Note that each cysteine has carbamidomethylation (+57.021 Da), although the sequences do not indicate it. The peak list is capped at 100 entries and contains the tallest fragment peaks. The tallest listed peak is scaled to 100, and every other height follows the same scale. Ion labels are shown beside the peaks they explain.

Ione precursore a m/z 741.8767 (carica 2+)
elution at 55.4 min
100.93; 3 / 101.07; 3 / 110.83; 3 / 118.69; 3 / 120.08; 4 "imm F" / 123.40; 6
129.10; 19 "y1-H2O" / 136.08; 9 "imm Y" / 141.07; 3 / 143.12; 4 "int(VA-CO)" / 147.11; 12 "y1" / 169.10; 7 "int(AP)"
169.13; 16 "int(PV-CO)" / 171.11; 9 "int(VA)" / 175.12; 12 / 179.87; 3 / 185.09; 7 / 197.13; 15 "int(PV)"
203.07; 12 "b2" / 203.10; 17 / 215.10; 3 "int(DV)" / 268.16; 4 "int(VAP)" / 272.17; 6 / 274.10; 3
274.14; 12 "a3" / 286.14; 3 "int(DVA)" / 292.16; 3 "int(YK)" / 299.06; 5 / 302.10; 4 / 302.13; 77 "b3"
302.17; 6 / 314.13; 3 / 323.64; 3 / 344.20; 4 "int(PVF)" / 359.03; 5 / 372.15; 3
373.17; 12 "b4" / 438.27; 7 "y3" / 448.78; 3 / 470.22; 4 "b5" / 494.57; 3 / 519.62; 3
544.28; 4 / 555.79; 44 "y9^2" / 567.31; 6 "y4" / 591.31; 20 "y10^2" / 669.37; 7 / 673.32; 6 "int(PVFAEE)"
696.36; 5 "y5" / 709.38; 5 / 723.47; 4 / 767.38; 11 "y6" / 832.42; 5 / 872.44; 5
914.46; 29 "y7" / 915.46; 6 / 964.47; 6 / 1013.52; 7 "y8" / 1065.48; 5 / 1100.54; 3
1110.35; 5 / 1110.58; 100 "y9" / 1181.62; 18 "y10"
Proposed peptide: SDVAPVFAEEYKK
How sure: confident
PTMs: none
Elemental formula: C68H103N15O22
Calculated mass: 1481.7402 Da
Intensity explained: 75%
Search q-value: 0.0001
Measured neutral mass: 1481.739 Da

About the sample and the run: The sample comes from Marchantia polymorpha. The sample: run type: fraction series; material: thallus with rhizoids; pooled conditions: Tak-1, Tak-2, Mpfer-1, Mpmri-1; extract: strong cation exchange fractionation; fraction: SCX fraction 7. The digesting enzyme was trypsin. Which instrument and fragmentation? Q Exactive Plus and HCD.